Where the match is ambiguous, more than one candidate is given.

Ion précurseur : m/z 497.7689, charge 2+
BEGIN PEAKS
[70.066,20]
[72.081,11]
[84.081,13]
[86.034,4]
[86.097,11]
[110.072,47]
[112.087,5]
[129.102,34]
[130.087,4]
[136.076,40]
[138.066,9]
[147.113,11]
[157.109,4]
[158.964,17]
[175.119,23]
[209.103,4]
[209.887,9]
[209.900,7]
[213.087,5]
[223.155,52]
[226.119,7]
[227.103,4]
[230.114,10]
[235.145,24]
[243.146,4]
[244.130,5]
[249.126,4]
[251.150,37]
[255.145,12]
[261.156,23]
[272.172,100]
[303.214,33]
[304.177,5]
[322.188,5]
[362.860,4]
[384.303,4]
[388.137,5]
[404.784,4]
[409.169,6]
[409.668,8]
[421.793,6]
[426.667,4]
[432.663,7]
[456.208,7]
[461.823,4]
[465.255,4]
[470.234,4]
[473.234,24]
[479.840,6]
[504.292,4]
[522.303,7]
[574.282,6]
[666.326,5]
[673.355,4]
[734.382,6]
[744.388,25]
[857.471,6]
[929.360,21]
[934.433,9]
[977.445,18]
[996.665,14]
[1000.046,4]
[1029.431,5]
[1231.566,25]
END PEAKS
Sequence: HIAVTPDNK
How sure: very strong, 99%
Modified residues: none
Calculated monoisotopic mass: 993.5243 Da
Share of listed intensity explained: 43%
Cleavages seen: 7 of 8
Protein match: YNCE-like beta-propeller domain-containing protein (NCAV_0415, A0A2K5APS5)
Position in protein: 407-415
Peak annotations: {"70.066": "imm. P", "72.081": "imm. V", "84.081": "imm. K-NH3", "86.097": "imm. L/I", "110.072": "imm. H", "129.102": "y1-H2O+", "130.087": "y1-NH3+", "147.113": "y1+", "223.155": "a2+", "243.146": "y2-H2O+", "244.130": "y2-NH3+", "251.150": "b2+", "261.156": "y2+", "304.177": "b3-H2O+", "322.188": "b3+", "456.208": "y4-NH3+", "473.234": "y4+", "504.292": "b5-H2O+", "522.303": "b5+", "574.282": "y5+", "673.355": "y6+", "734.382": "b7+", "744.388": "y7+", "857.471": "y8+"}

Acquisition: The sample was obtained from Candidatus Nitrosocaldus cavascurensis. Proteolysis: trypsin. The instrument used was Q Exactive HF. Peaks come from MaxQuant's processed lists, in which most multiply charged fragments are given as 1+.